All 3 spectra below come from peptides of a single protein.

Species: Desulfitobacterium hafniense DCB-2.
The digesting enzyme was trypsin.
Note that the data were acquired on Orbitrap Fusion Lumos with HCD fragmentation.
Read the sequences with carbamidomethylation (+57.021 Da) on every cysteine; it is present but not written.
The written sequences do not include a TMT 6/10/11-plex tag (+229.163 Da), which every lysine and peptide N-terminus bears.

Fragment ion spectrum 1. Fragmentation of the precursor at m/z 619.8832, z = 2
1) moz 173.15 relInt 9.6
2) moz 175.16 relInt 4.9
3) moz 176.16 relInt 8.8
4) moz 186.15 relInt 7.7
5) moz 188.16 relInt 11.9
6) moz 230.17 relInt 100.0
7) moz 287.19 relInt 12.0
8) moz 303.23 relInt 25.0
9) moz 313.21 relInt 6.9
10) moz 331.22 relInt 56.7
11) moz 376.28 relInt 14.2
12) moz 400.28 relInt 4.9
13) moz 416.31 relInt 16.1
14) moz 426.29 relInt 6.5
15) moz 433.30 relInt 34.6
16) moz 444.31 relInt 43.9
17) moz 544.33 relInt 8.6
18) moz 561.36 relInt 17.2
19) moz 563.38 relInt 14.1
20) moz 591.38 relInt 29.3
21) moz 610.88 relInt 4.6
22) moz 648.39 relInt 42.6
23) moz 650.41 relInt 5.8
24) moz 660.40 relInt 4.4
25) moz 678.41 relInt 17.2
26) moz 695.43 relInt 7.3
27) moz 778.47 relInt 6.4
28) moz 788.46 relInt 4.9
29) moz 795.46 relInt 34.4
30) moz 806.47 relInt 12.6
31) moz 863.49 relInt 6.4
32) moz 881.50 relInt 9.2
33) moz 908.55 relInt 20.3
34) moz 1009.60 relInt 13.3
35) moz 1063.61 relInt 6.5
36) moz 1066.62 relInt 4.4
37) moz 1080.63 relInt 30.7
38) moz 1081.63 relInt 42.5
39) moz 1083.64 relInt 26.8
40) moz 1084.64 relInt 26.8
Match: TLFSQGK 99%
Assignments: 230.17 whole tag, 303.23 a1, 331.22 b1, 376.28 y1, 416.31 a2, 426.29 b2-H2O, 433.30 y2, 444.31 b2, 544.33 y3-NH3, 561.36 y3, 563.38 a3, 591.38 b3, 610.88 p-H2O++, 648.39 y4, 650.41 a4, 660.40 b4-H2O, 678.41 b4, 778.47 a5, 788.46 b5-H2O, 795.46 y5, 806.47 b5, 863.49 b6, 908.55 y6

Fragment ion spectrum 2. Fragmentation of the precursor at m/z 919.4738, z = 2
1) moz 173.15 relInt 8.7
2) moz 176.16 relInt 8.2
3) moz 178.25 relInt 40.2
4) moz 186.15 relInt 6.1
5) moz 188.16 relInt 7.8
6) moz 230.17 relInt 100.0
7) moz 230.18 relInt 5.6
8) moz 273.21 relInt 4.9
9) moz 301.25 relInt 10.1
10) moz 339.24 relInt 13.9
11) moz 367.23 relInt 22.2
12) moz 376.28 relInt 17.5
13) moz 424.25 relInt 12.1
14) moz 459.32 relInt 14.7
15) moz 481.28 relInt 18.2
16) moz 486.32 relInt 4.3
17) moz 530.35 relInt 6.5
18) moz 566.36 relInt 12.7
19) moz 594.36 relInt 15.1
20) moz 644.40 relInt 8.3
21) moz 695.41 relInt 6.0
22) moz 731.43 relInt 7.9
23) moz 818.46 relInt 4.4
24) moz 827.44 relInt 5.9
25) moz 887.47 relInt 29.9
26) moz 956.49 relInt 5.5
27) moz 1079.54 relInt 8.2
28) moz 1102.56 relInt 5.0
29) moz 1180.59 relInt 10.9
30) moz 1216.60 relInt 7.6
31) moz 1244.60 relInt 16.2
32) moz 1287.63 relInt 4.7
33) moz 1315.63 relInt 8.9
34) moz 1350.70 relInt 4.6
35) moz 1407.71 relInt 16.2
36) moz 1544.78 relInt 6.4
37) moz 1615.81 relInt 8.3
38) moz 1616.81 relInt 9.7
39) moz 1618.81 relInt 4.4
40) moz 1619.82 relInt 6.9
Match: HGGLTCTSSNAM[Oxidation]K 99%
Assignments: 230.17 whole tag, 339.24 a1, 367.23 b1, 376.28 y1, 424.25 b2, 459.32 y2-CH4SO, 481.28 b3, 530.35 y3-CH4SO, 566.36 a4, 594.36 b4, 644.40 y4-CH4SO, 695.41 b5, 731.43 y5-CH4SO, 818.46 y6-CH4SO, 887.47 p-CH4SO++, 956.49 b7, 1079.54 y8-CH4SO, 1180.59 y9-CH4SO, 1216.60 a10, 1244.60 b10, 1287.63 a11, 1315.63 b11, 1350.70 y11-CH4SO, 1407.71 y12-CH4SO

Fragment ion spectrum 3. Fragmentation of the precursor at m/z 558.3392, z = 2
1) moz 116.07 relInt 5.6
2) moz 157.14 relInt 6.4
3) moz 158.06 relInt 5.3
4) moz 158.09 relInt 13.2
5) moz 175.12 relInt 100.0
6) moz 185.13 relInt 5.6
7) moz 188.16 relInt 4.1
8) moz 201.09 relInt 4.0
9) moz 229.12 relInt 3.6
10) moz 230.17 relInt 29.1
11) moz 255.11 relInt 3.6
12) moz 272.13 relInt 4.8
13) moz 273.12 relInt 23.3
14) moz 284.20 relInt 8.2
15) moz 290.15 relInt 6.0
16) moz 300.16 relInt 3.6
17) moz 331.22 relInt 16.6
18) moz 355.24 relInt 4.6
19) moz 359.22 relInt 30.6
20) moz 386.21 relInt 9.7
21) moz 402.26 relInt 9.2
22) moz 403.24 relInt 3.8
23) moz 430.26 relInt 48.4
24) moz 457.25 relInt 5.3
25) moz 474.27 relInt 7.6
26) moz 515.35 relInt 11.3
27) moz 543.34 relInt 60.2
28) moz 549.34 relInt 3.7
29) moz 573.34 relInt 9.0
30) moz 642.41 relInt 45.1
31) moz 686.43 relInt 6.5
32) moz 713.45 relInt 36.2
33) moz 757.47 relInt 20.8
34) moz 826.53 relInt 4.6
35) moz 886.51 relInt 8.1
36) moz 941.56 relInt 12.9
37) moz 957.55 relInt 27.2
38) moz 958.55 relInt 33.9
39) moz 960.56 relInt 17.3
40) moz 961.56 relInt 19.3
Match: EAIVALDR 99%
Assignments: 157.14 internal-AI-CO, 158.09 y1-NH3, 175.12 y1, 185.13 internal-AI, 229.12 internal-LD, 230.17 whole tag, 273.12 y2-NH3, 284.20 internal-AIV, 290.15 y2, 300.16 internal-ALD, 331.22 a1, 355.24 internal-AIVA, 359.22 b1, 386.21 y3-NH3, 402.26 a2, 403.24 y3, 430.26 b2, 457.25 y4-NH3, 474.27 y4, 515.35 a3, 543.34 b3, 549.34 p-H2O++, 573.34 y5, 642.41 b4, 686.43 y6, 713.45 b5, 757.47 y7, 826.53 b6, 941.56 b7

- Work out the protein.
  Quinolinate synthase (nadA, B8FY93).

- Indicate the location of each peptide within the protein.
  HGGLTCTSSNAMK (148-160), TLFSQGK (164-170), EAIVALDR (347-354).

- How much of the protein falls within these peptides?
  Of the 360 residues in the protein, the peptides cover 28, or 8%.